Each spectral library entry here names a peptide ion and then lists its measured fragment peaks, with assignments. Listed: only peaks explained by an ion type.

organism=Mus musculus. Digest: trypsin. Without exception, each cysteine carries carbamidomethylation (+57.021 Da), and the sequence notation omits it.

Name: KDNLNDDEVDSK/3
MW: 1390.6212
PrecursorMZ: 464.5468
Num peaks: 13
102.055 30 imm. E
129.102 100 y1-H2O
130.086 35 y1-NH3
147.113 77 y1
234.145 66 y2
349.171 39 y3
358.171 26 b3
448.239 35 y4
454.232 14 b4-NH3
471.255 16 b4
559.271 13 y5-H2O
577.280 22 y5
807.327 13 y7
Certainty: near certain, 99%